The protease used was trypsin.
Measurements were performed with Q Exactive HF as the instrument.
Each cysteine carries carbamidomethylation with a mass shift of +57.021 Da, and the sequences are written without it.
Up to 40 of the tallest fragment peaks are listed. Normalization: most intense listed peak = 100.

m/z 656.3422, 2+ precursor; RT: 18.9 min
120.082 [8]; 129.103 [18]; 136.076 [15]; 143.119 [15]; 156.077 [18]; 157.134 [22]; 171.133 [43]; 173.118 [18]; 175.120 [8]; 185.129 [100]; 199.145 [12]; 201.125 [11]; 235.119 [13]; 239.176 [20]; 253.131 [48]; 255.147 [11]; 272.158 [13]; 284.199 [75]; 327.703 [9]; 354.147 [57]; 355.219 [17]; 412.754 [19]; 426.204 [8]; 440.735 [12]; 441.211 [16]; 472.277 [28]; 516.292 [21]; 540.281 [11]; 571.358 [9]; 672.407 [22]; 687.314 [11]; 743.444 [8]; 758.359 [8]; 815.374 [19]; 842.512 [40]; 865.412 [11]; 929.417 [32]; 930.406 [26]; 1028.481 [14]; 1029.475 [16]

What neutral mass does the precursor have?
The calculation (m/z − 1.00728) × 2 returns 1310.670 Da.

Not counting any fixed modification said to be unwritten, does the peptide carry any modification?
Yes, this peptide has oxidation on M8.

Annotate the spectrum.
ion	m/z
y_1	156.08
y_2	253.13
y_4	441.21
y_5	540.28
y_6	687.31
y_7	758.36
y_8	815.37
y_9	929.42
y_10	1028.48
b_2	185.13
b_3	284.20
y_2-H2O	235.12
a_2	157.13
VV internal	199.15

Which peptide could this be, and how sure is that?
LAVVNGAM(ox)VSTPH
Conf.: 0.99
Close rivals: none close

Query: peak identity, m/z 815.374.
The ion y_8 gives the peak at m/z 815.374; it corresponds to the last 8 residues (GAMVSTPH), charge 1+.

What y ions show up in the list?
y1, y2, y4, y5, y6, y7, y8, y9 and y10.

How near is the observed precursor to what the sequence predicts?
Using the theoretical m/z of 656.3399, one obtains an error of +3.5 ppm.